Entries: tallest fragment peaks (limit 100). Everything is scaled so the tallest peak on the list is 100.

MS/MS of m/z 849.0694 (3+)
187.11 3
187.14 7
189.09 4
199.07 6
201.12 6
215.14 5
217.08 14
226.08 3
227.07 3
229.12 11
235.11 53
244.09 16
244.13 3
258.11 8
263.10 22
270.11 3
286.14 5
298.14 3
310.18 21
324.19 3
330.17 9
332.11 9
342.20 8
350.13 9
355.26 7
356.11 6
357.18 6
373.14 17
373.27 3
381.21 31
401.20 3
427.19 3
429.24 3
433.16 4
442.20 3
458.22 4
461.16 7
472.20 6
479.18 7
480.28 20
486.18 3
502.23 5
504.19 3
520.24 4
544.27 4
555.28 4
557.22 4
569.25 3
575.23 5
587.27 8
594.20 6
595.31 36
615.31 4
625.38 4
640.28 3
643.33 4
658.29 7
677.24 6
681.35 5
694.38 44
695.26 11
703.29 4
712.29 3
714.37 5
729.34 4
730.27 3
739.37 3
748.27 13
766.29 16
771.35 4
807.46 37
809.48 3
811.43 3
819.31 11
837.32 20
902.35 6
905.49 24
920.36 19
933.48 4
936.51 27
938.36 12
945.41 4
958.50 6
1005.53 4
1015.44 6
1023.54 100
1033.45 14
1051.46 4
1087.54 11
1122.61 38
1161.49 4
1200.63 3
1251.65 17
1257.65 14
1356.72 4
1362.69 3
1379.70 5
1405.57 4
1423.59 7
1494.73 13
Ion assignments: 310.18 y2 | 381.21 y3 | 480.28 y4 | 595.31 y5 | 694.38 y6 | 807.46 y7 | 936.51 y8 | 1023.54 y9 | 1122.61 y10 | 1251.65 y11 | 1379.70 y12 | 1494.73 y13 | 263.10 b2 | 350.13 b3 | 479.18 b4 | 594.20 b5 | 695.26 b6 | 766.29 b7 | 837.32 b8 | 938.36 b9 | 1051.46 b10 | 1423.59 b13 | 1005.53 y9-H2O | 1362.69 y12-NH3 | 681.35 y12-H2O++ | 461.16 b4-H2O | 677.24 b6-H2O | 748.27 b7-H2O | 819.31 b8-H2O | 920.36 b9-H2O | 1033.45 b10-H2O | 1405.57 b13-H2O | 235.11 a2 | 187.11 internal VS | 187.14 internal TI-CO | 189.09 internal SE-CO | 199.07 internal SE-H2O | 215.14 internal TI | 217.08 internal SE | 244.09 internal DQ | 244.13 internal TAA | 258.11 internal QE | 286.14 internal DVA | 330.17 internal TID | 357.18 internal IDQ | 373.14 internal DQE | 401.20 internal ATID | 429.24 internal VSEL | 458.22 internal TIDQ
Candidate peptides:
* DFSEDTAATIDQEVSELVDVAYK [0.99]
PTMs: none
Precursor error: +4.3 ppm
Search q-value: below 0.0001
Precursor neutral mass: 2544.186 Da
Likely co-fragmented peptide: EVLVGIEFDAPQGPVK, 2+, precursor 849.46. Ions: 229.12 b2 | 342.20 b3 | 811.43 y8 | 958.50 y9 | 1087.54 y10 | 1200.63 y11 | 1257.65 y12 | 1356.72 y13

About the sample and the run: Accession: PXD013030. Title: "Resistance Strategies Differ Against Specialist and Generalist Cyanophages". The sample: organism: Synechococcus; treatment: cyanophage infection. Protein digestion was performed with trypsin. The spectra come from Q Exactive, and fragmentation was by HCD.